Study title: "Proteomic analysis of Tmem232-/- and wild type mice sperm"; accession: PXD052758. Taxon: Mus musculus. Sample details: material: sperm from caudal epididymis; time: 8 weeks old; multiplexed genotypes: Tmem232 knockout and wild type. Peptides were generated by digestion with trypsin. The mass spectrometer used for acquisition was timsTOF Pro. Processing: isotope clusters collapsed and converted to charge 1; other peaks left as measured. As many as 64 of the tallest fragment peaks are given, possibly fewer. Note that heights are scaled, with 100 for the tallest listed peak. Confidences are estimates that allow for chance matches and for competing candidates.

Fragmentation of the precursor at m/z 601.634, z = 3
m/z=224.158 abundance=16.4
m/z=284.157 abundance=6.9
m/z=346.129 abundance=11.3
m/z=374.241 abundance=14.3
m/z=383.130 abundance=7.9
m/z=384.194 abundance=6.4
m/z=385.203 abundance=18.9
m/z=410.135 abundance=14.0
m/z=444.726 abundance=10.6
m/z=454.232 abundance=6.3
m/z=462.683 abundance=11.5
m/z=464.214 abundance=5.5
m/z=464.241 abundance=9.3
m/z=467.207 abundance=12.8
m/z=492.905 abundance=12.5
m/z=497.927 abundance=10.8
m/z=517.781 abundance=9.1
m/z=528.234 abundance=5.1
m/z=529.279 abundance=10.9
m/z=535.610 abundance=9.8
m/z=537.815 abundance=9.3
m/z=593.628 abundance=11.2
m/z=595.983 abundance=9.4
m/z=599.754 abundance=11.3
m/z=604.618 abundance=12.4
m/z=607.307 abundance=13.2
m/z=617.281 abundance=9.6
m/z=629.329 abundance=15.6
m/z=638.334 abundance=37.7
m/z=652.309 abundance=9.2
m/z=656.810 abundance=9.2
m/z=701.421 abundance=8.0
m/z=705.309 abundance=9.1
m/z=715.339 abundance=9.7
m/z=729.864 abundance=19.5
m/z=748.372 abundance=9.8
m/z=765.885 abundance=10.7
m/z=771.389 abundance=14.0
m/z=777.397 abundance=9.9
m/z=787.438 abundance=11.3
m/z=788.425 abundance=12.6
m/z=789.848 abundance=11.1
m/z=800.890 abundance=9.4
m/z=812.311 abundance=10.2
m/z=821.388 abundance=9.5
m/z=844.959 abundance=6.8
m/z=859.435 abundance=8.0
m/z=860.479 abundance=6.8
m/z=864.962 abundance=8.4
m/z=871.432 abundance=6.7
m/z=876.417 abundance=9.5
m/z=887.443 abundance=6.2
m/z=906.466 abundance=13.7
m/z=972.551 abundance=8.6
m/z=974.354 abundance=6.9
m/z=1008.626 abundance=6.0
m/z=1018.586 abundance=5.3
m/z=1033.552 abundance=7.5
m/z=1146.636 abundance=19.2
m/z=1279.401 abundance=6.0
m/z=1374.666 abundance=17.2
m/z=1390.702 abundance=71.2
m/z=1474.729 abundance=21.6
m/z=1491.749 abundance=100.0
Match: [-17.0265]-QSITDELKQC[+57.0215]KDNLK, probability 99%
Chemical formula: C75H127N21O28S; Theoretical neutral mass: 1801.8880 Da; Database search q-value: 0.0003; Source protein: Sarcolemmal membrane-associated protein (Slmap, Q3URD3); Observed mass: 1801.880 Da
Ion assignments: TDE internal 346.129, y3 374.241, y12(3+) 497.927, b5 528.234, b12(2+) 715.339, y6 777.397, y7-H2O 887.443, y8 1033.552, y9 1146.636, y11 1390.702, y12-NH3 1474.729, y12 1491.749